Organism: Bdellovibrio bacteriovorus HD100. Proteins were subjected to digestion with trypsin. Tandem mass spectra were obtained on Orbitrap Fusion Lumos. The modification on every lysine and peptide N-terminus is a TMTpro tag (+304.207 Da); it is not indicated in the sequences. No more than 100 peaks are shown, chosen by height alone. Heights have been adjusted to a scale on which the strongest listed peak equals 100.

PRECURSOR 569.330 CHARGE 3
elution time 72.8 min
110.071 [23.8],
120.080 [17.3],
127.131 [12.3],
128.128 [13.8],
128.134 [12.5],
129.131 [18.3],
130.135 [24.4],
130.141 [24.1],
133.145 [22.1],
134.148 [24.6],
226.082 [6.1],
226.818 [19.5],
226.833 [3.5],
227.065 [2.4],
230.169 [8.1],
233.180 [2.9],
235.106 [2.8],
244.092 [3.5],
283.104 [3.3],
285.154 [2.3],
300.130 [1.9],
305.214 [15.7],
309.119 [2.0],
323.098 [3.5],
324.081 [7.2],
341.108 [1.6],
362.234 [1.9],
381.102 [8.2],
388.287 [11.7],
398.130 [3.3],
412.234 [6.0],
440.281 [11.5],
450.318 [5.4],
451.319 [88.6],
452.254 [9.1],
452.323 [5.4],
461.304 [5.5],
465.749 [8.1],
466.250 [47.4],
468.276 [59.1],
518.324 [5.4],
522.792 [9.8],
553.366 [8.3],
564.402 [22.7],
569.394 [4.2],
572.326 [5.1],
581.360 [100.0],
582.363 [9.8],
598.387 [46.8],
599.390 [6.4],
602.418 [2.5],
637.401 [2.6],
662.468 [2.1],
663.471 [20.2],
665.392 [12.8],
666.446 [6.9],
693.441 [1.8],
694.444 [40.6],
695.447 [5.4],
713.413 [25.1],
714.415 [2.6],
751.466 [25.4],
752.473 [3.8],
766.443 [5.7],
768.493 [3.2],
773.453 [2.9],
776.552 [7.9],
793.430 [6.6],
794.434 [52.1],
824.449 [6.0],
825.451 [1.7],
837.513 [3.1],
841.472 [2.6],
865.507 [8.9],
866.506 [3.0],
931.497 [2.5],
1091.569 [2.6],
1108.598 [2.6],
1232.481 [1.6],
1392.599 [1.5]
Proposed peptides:
1) YLLGNQDFK, near certain, 99%
Modifications: only the fixed ones
Matched intensity: 65%
Backbone bonds with an ion: 8 of 8
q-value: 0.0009
Protein's organism: Bdellovibrio bacteriovorus
Neutral mass: 1704.968 Da
Residues whose order the peaks leave open: none
Identified fragments: y1+ at 451.319; y2+ at 598.387; y3+ at 713.413; y4+ at 841.472; b1+ at 468.276; b2+ at 581.360; b3+ at 694.444; b4+ at 751.466; b5+ at 865.507; b7+ at 1108.598; y4-NH3+ at 824.449; y4-H2O++ at 412.234; b7-NH3+ at 1091.569; a1+ at 440.281; a2+ at 553.366; a3+ at 666.446; a5+ at 837.513; int QD at 244.092; int LGN at 285.154; int GNQ at 300.130; F immonium at 120.080; tag ion at 305.214; reporter ion at 127.131; reporter ion at 128.128; reporter ion at 128.134; reporter ion at 129.131; reporter ion at 130.135; reporter ion at 130.141; reporter ion at 133.145; reporter ion at 134.148; y1+ isotope at 452.323; b2+ isotope at 582.363; y2+ isotope at 599.390; b3+ isotope at 695.447; y3+ isotope at 714.415; b4+ isotope at 752.473; y4-NH3+ isotope at 825.451; b5+ isotope at 866.506